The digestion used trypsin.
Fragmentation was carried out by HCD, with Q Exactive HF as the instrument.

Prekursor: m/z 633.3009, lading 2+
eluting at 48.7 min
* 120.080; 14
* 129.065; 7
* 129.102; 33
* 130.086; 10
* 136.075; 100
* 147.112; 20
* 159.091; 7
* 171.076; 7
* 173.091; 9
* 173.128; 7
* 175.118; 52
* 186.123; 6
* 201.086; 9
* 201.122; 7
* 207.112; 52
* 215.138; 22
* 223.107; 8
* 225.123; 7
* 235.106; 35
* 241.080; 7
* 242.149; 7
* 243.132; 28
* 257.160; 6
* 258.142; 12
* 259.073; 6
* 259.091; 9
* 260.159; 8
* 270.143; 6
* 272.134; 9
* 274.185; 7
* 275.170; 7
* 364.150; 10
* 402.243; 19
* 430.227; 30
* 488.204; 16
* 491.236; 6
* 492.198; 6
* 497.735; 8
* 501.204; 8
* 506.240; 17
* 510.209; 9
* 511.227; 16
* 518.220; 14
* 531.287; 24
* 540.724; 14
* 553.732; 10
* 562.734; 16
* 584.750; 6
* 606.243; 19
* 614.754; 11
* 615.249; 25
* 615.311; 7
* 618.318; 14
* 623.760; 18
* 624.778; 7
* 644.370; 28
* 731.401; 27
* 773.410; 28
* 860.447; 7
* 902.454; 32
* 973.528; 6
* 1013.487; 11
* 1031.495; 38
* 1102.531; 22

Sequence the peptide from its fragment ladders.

For precursor m/z 633.3009 and charge 2+: neutral mass 1264.587 Da.

Start at 19.018 (water plus a proton) and follow the y series from the C-terminus:
y1 175.118: +156.100 = R
y2 274.185: +99.067 = V
y3 402.243: +128.058 = Q
y4 531.287: +129.044 = E
y5 644.370: +113.083 = L/I
y6 773.410: +129.040 = E
y7 902.454: +129.044 = E
y8 1031.495: +129.041 = E
y9 1102.531: +71.036 = A
MH+ exceeds the last y ion by 163.06, corresponding to Y

b ladder, read from the N-terminal end, beginning with a proton (1.007):
b2 235.106: +234.099 = a gap consistent with A + Y, or F + S, or H + P
b3 364.150: +129.044 = E

Peptide match YAEEELEQVR; calc. mass 1264.594 Da. These steps cannot tell L from I.

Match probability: 0.99
Labelled peaks: imm(Y) 136.075; int. AE-CO 173.091; y1+ 175.118; int. AE 201.086; a2+ 207.112; int. EL-CO 215.138; int. EL-H2O 225.123; b2+ 235.106; int. EE-H2O 241.080; int. EL 243.132; y2-NH3+ 257.160; int. EE 259.091; y2+ 274.185; b3+ 364.150; y3+ 402.243; y4+ 531.287; y5+ 644.370; y6+ 773.410; y7+ 902.454; y8-H2O+ 1013.487; y8+ 1031.495; y9+ 1102.531